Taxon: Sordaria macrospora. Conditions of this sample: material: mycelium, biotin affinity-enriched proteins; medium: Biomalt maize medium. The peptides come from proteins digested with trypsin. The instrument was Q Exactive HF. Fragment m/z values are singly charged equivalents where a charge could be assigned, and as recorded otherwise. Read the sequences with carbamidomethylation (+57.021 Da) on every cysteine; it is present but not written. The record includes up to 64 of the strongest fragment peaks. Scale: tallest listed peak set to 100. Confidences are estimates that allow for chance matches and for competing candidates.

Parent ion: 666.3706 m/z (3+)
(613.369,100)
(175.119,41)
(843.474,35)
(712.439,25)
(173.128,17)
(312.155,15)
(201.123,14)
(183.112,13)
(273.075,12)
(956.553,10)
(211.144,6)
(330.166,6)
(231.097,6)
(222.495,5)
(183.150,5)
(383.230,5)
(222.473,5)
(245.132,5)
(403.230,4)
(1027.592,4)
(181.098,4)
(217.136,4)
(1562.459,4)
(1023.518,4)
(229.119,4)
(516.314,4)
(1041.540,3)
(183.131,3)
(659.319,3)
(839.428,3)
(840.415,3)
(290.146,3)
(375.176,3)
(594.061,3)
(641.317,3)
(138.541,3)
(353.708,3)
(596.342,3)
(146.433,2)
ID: VTEVTEPTLALMVPLLDR (confidence 99%)
PTMs: none
Elemental formula: C89H153N21O28S
Calculated mass: 1996.0915 Da
Matched intensity: 87%
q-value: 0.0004
Taxon: Sordaria macrospora
Peptide ends: one end was not made by the enzyme
Labelled peaks: 173.128 (a2) | 175.119 (y1) | 183.112 (b2-18) | 183.150 (internal-PL-28) | 201.123 (b2) | 211.144 (internal-PL) | 217.136 (internal-LM-28) | 229.119 (internal-EV) | 231.097 (internal-TE) | 245.132 (internal-LM) | 290.146 (y2) | 312.155 (b3-18) | 330.166 (b3) | 383.230 (internal-PTLA) | 403.230 (y3) | 516.314 (y4) | 596.342 (y5-17) | 613.369 (y5) | 641.317 (b6-18) | 659.319 (b6) | 712.439 (y6) | 839.428 (b8-18) | 843.474 (y7) | 956.553 (y8) | 1023.518 (b10-18) | 1027.592 (y9) | 1041.540 (b10)